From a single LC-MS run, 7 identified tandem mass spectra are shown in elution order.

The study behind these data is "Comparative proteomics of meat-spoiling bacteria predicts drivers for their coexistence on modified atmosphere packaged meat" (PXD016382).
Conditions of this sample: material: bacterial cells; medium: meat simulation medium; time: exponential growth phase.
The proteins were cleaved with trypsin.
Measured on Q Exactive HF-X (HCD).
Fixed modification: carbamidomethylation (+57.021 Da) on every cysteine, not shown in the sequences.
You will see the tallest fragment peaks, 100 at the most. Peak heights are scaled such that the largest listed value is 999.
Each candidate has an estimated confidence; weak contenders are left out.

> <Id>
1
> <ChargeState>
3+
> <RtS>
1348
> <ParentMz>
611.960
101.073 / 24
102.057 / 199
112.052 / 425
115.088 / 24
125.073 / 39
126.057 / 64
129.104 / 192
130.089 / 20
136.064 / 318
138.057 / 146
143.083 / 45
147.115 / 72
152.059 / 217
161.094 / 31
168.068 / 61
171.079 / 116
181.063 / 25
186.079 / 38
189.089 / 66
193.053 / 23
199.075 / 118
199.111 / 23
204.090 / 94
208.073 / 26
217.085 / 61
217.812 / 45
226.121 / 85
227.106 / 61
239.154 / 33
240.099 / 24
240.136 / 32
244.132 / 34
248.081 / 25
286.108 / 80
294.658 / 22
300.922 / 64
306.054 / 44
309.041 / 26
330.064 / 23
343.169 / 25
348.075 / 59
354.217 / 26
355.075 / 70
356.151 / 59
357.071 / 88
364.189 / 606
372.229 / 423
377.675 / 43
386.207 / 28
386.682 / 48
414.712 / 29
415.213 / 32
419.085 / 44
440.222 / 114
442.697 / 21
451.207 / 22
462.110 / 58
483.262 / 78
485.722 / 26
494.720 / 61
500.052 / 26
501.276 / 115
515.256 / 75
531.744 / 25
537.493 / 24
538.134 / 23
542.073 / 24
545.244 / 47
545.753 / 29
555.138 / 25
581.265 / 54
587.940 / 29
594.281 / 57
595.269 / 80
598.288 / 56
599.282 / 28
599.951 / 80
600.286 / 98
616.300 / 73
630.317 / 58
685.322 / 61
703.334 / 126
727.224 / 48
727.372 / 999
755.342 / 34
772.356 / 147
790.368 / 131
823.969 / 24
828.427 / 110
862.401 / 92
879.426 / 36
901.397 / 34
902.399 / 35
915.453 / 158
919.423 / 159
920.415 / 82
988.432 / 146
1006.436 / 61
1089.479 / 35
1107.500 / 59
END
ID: KQEETSSESTPEEPQK
How sure: secure, 99%
Mods: none; Matched intensity: 59%
Peak assignments: 727.372 is y(6) | 364.189 is y(6) 2+ | 372.229 is y(3) | 102.057 is Imm-E | 129.104 is y(1)-H2O | 915.453 is y(8) | 772.356 is b(7)-H2O | 988.432 is b(9)-H2O | 790.368 is b(7) | 703.334 is b(6) | 199.075 is internal SE-H2O | 171.079 is internal TS-H2O | 501.276 is y(4) | 828.427 is y(7) | 226.121 is internal PQ | 483.262 is y(4)-H2O | 515.256 is b(4) | 616.300 is b(5) | 147.115 is y(1) | 189.089 is internal TS | 227.106 is internal PE | 217.085 is internal SE | 1006.436 is b(9) | 494.720 is b(9)-H2O 2+ | 685.322 is b(6)-H2O | 356.151 is internal PEE | 1107.500 is b(10) | 630.317 is y(5) | 598.288 is b(5)-H2O | 581.265 is internal PEEPQ | 386.682 is b(7)-H2O 2+ | 545.244 is b(10)-H2O 2+ | 902.399 is b(8)-H2O isotope | 1089.479 is b(10)-H2O | 901.397 is b(8)-H2O | 239.154 is b(2)-H2O | 240.136 is b(2)-NH3 | 161.094 is internal TS-CO | 414.712 is y(7) 2+ | 386.207 is b(3) | 354.217 is y(3)-H2O | 343.169 is b(6)-H2O 2+ | 101.073 is Imm-Q | 199.111 is internal TP | 451.207 is b(8)-H2O 2+ | 130.089 is y(1)-NH3

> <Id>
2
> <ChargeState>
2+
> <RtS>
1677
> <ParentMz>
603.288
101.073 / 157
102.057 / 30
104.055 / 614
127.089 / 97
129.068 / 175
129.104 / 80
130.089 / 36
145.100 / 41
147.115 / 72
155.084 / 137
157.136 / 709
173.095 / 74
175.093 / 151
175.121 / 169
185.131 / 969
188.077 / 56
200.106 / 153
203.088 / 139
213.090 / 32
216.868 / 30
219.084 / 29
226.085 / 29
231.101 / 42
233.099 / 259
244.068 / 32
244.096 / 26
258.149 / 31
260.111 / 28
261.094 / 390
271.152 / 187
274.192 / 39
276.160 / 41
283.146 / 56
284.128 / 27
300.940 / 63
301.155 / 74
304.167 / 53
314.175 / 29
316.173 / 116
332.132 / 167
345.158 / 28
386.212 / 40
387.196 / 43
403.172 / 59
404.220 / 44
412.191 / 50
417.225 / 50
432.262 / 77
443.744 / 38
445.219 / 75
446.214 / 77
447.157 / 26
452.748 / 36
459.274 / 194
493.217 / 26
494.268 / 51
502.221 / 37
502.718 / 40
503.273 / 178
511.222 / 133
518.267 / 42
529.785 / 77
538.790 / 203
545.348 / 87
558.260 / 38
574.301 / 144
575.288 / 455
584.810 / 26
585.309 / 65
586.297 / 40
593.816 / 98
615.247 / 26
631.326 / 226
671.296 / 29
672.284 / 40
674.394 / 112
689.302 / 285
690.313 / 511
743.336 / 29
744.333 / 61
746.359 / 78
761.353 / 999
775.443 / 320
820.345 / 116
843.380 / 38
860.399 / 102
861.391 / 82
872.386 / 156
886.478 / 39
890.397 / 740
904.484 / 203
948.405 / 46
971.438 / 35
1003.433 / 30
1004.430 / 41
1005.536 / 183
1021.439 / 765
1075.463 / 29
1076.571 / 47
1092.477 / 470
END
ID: IAMEADGNQEK
How sure: secure, 99%
Mods: none; Matched intensity: 63%
Peak assignments: 761.353 is y(7) | 185.131 is b(2) | 1021.439 is y(9) | 890.397 is y(8) | 157.136 is a(2) | 104.055 is Imm-M | 690.313 is y(6) | 1092.477 is y(10) | 575.288 is y(5) | 261.094 is internal ME | 233.099 is internal ME-CO | 332.132 is internal AME | 101.073 is Imm-Q | 872.386 is y(8)-H2O | 175.093 is internal AM-CO | 203.088 is internal AM | 511.222 is y(9) 2+ | 316.173 is b(3) | 129.104 is y(1)-H2O | 445.219 is b(4) | 147.115 is y(1) | 744.333 is y(7)-NH3 | 403.172 is internal AMEA | 417.225 is a(4) | 404.220 is y(3) | 387.196 is y(3)-NH3 | 518.267 is y(4) | 276.160 is y(2) | 386.212 is y(3)-H2O | 558.260 is y(5)-NH3 | 502.221 is y(9)-H2O 2+ | 130.089 is y(1)-NH3 | 258.149 is y(2)-H2O | 1003.433 is y(9)-H2O | 102.057 is Imm-E | 743.336 is y(7)-H2O | 447.157 is internal MEAD | 244.096 is internal ADG

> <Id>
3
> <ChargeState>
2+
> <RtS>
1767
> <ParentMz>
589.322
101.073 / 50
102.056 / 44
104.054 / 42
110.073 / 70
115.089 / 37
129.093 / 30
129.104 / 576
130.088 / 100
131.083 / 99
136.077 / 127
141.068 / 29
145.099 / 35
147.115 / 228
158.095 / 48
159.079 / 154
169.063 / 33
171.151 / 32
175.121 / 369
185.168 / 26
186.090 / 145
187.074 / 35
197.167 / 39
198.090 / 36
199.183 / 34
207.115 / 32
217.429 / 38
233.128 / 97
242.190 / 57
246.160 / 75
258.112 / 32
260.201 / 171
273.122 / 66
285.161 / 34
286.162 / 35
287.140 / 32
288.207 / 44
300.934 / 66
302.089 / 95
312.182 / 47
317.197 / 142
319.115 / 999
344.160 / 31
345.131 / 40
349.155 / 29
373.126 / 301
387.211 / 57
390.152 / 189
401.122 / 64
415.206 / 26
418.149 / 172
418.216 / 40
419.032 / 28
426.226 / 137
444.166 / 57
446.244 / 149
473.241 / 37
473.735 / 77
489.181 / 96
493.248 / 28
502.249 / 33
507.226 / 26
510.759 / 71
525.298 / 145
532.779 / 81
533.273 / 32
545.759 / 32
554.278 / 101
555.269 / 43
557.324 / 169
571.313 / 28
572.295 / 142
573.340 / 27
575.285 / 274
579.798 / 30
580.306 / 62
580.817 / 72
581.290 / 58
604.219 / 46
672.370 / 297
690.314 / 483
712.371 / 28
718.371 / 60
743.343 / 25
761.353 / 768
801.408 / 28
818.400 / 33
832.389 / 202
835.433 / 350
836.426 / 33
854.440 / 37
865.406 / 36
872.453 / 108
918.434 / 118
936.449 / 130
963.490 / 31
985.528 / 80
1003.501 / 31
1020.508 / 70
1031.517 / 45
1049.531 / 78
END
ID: KLAM[+15.9949]AEEELK
How sure: probable, 90%
Mods: oxidation on M4; Matched intensity: 19%
Peak assignments: 129.104 is y(1)-H2O | 147.115 is y(1) | 260.201 is y(2) | 936.449 is y(8) | 918.434 is b(8) | 872.453 is y(8)-CH4SO | 130.088 is y(1)-NH3 | 985.528 is y(9)-CH4SO | 1049.531 is y(9) | 580.306 is prec-H2O 2+ | 718.371 is y(6) | 242.190 is b(2) | 1031.517 is b(9) | 102.056 is Imm-E | 104.054 is Imm-M | 854.440 is b(8)-CH4SO | 865.406 is y(7) | 801.408 is y(7)-CH4SO

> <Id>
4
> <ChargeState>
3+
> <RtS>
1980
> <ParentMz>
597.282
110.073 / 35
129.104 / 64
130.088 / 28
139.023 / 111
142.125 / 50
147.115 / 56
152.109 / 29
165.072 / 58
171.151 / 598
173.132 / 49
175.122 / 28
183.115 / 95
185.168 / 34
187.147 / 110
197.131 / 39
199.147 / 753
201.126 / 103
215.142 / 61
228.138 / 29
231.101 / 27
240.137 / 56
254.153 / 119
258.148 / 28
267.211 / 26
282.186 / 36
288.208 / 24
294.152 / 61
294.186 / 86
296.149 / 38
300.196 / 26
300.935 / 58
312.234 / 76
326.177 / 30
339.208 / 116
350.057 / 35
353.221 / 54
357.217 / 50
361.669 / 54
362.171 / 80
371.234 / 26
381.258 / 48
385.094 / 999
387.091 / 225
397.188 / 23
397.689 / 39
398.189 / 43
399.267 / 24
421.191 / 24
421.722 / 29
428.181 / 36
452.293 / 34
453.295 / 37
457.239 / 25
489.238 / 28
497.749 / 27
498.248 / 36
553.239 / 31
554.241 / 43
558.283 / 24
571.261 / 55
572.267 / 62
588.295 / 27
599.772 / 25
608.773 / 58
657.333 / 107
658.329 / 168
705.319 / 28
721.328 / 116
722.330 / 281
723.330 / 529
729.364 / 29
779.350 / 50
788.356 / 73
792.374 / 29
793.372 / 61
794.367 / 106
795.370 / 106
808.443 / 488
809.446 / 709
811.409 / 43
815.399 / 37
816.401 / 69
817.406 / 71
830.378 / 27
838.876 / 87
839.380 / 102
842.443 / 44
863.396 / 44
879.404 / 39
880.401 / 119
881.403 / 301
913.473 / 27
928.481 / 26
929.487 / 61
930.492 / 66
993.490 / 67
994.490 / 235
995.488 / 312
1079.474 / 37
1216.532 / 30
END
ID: LTEMVHTDHESSEFK
How sure: probable, 90%
Mods: none; Matched intensity: 10%
Peak assignments: 187.147 is a(2) | 839.380 is y(14) 2+ isotope | 838.876 is y(14) 2+ | 294.186 is y(2) | 788.356 is y(13) 2+ | 129.104 is y(1)-H2O | 215.142 is b(2) | 608.773 is y(10) 2+ | 147.115 is y(1) | 779.350 is y(13)-H2O 2+ | 863.396 is y(7) | 197.131 is b(2)-H2O | 1079.474 is y(9) | 110.073 is Imm-H | 326.177 is b(3)-H2O | 1216.532 is y(10) | 130.088 is y(1)-NH3 | 830.378 is y(14)-NH3 2+ | 599.772 is y(10)-H2O 2+
Further peaks fit a co-eluting peptide: VVISAPASGDM[+15.9949]K, charge 2, m/z 595.82; its peaks: 199.147 is b(2) | 294.152 is y(2) | 312.234 is b(3) | 399.267 is b(4) | 553.239 is y(5) | 721.328 is y(7) | 879.404 is y(9)

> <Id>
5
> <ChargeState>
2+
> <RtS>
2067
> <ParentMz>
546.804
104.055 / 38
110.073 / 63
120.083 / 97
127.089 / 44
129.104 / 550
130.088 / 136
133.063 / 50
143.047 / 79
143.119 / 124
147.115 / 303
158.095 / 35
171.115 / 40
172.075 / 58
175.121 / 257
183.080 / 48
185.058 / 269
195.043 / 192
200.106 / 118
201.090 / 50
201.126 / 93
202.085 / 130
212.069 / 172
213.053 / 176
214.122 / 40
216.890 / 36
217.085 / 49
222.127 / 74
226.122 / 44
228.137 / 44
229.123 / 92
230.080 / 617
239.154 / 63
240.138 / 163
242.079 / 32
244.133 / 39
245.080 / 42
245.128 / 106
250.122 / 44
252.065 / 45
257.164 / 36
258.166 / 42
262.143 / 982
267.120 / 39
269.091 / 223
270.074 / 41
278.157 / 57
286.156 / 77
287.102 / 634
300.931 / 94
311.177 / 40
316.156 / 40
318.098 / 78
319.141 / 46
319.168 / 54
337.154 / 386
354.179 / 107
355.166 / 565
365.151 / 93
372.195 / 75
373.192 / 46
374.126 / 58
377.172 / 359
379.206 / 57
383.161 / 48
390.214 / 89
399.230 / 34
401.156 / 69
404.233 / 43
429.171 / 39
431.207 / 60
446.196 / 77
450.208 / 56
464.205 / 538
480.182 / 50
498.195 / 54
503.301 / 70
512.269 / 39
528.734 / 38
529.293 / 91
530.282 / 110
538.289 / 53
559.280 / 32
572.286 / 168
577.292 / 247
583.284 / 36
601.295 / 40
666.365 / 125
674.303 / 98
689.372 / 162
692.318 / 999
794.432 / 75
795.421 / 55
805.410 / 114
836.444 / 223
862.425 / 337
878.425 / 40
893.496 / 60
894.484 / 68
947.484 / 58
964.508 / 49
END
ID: KQFPNVTMK
How sure: probable, 90%
Mods: none; Matched intensity: 16%
Peak assignments: 129.104 is y(1)-H2O | 147.115 is y(1) | 836.444 is y(7) | 240.138 is b(2)-NH3 | 689.372 is y(6) | 130.088 is y(1)-NH3 | 120.083 is Imm-F | 239.154 is b(2)-H2O | 947.484 is y(8)-NH3 | 278.157 is y(2) | 379.206 is y(3) | 538.289 is prec-NH3 2+ | 964.508 is y(8) | 404.233 is b(3) | 104.055 is Imm-M | 257.164 is b(2)

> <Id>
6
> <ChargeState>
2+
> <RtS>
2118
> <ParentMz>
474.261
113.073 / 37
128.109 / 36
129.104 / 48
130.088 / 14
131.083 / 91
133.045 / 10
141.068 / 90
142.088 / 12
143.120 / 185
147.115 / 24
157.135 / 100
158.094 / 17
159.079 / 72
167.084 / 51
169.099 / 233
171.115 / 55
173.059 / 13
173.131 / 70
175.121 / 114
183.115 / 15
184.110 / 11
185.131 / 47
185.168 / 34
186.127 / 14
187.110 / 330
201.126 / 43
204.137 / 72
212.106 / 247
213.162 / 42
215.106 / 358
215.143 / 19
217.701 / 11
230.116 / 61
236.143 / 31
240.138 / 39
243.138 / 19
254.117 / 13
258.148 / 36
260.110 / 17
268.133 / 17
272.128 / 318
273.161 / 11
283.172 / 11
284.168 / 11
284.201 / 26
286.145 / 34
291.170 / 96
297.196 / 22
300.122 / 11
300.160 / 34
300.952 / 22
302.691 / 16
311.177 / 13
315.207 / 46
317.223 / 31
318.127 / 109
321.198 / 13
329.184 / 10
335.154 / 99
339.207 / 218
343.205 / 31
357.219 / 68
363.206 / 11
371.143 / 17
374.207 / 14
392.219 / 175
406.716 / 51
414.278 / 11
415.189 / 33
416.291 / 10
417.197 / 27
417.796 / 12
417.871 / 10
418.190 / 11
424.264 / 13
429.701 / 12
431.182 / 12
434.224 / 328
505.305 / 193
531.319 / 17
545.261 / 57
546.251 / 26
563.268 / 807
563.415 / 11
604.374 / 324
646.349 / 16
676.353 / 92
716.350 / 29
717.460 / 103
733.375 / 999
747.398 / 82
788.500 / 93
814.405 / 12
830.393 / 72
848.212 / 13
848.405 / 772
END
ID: VTTDDVLGK
How sure: probable, 90%
Mods: none; Matched intensity: 10%
Peak assignments: 187.110 is y(2)-NH3 | 747.398 is y(7) | 204.137 is y(2) | 173.131 is a(2) | 129.104 is y(1)-H2O | 201.126 is b(2) | 317.223 is y(3) | 147.115 is y(1) | 531.319 is y(5) | 646.349 is y(6) | 183.115 is b(2)-H2O | 374.207 is y(7) 2+ | 130.088 is y(1)-NH3 | 186.127 is y(2)-H2O | 284.168 is b(3)-H2O | 416.291 is y(4)
Further peaks fit a co-eluting peptide: VDGLEVCR, charge 2, m/z 474.24; its peaks: 175.121 is y(1) | 215.106 is b(2) | 272.128 is b(3) | 335.154 is y(2) | 434.224 is y(3) | 563.268 is y(4) | 676.353 is y(5) | 733.375 is y(6) | 848.405 is y(7)

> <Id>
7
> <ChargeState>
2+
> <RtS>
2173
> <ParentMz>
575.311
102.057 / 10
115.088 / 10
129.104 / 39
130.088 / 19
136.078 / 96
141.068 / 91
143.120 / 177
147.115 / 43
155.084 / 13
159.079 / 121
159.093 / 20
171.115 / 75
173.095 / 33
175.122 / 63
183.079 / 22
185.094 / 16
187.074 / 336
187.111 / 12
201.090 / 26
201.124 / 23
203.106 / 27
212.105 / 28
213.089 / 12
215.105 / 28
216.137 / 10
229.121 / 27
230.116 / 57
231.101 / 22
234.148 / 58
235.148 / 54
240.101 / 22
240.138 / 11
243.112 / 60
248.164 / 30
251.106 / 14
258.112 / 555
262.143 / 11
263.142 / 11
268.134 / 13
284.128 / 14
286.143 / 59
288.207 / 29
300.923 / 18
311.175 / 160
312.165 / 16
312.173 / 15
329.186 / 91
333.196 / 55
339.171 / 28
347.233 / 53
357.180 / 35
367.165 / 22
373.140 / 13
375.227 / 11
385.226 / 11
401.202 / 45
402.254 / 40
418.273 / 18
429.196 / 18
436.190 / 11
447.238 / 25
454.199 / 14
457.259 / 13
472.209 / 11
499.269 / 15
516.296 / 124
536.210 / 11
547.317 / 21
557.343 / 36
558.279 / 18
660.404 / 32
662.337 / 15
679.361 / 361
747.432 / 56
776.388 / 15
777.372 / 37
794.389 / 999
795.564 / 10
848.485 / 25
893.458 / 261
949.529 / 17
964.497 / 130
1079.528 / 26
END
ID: EATTSLEAVTK
How sure: probable, 90%
Mods: none; Matched intensity: 9%
Peak assignments: 747.432 is y(7) | 347.233 is y(3) | 147.115 is y(1) | 129.104 is y(1)-H2O | 173.095 is a(2) | 660.404 is y(6) | 248.164 is y(2) | 201.090 is b(2) | 848.485 is y(8) | 183.079 is b(2)-H2O | 547.317 is y(5) | 130.088 is y(1)-NH3 | 418.273 is y(4) | 949.529 is y(9) | 284.128 is b(3)-H2O | 472.209 is b(5)-H2O | 102.057 is a(1)
Further peaks fit a co-eluting peptide: ADAVDYNNLR, charge 2, m/z 575.79; its peaks: 175.122 is y(1) | 187.074 is b(2) | 258.112 is b(3) | 288.207 is y(2) | 357.180 is b(4) | 402.254 is y(3) | 516.296 is y(4) | 679.361 is y(5) | 794.389 is y(6) | 893.458 is y(7) | 964.497 is y(8) | 1079.528 is y(9)